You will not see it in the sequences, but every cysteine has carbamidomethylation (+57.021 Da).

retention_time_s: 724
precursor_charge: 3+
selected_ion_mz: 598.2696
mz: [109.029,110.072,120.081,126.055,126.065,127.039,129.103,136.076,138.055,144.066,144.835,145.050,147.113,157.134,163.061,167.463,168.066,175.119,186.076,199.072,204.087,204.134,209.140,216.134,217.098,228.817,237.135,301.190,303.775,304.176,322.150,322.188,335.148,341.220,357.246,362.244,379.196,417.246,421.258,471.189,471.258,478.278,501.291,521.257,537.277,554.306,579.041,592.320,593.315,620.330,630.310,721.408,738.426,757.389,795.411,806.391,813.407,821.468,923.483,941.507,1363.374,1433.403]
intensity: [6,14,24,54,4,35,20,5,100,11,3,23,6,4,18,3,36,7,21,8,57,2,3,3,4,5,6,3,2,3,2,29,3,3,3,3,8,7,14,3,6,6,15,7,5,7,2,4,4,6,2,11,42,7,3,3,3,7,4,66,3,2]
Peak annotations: 147.11 y1 +K | 417.25 y4 +VGN | 554.31 y5 +H | 322.19 b3 +AIH | 421.26 b4 +V | 478.28 b5 +G | 592.32 b6 +N | 129.10 y1-H2O | 537.28 y5-NH3 | 304.18 b3-H2O | 157.13 a2 | 138.06 oxonium HexNAc fragment | 144.07 oxonium HexNAc fragment | 168.07 oxonium HexNAc-2H2O | 186.08 oxonium HexNAc-H2O | 204.09 oxonium HexNAc | 471.26 Y1^2 | 738.43 Y0 | 941.51 Y1 | 209.14 int. HV-CO | 237.14 int. HV | 110.07 imm. H
Putative IDs:
1. AIHVGN(+1054.37)K | 90%
Calculated mass: 1791.7885 Da
Mass error: -0.8 ppm
Intensity explained: 60%
Bonds covered: 5 of 6
Protein match: Carboxypeptidase (anon-WO02059370.13, Q9VDT5)
Position in protein: 353-359
Taxon: Drosophila melanogaster
Residues whose order the peaks leave open: A1-I2

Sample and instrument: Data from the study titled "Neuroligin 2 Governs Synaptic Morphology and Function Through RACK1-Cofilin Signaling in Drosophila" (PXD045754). The origin of the sample is Drosophila melanogaster. The digest was prepared with trypsin. Recorded with HCD fragmentation (instrument: Q Exactive).